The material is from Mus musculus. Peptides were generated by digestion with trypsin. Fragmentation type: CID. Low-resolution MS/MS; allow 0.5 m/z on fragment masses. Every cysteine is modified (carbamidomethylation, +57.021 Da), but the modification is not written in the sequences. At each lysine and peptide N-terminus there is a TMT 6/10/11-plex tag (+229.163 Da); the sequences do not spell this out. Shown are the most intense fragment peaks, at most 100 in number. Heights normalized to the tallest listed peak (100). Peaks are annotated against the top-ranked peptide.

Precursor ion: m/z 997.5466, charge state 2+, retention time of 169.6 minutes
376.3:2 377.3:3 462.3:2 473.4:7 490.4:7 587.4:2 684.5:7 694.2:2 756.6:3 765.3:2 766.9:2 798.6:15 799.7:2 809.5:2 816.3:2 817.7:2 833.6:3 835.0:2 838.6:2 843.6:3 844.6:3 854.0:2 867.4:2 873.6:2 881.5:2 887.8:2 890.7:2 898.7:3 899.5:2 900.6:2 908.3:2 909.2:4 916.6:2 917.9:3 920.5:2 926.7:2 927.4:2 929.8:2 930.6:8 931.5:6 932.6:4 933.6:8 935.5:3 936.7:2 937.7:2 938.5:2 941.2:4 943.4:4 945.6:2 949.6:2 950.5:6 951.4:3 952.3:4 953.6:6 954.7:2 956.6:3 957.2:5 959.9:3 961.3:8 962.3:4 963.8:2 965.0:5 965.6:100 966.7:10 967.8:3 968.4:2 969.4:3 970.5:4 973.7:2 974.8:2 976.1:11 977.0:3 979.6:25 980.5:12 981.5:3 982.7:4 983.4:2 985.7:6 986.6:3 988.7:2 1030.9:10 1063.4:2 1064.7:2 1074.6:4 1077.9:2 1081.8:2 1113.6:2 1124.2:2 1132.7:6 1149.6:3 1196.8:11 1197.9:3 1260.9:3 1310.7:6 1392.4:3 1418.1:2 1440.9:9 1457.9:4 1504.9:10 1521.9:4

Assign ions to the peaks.
| m/z | ion |
|---|---|
| 376.3 | y1 +K |
| 473.4 | y2 +P |
| 684.5 | y4 +PN |
| 798.6 | y5 +N |
| 1260.9 | y9 |
| 1504.9 | y11 +PM(ox) |
| 377.3 | b1 +F |
| 490.4 | b2 +L |
| 881.5 | b5 +PM(ox)F |
| 1196.8 | b8 +LSD |
| 1310.7 | b9 +N |
| 1521.9 | b11 +PN |
| 982.7 | y7-18 |
| 799.7 | y5 13C |
| 1197.9 | b8 13C |

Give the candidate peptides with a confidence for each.
* FLPM(ox)FLSDNPNPK	0.98

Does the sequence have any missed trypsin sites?
The peptide contains none.

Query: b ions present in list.
b1, b2, b5, b8, b9 and b11.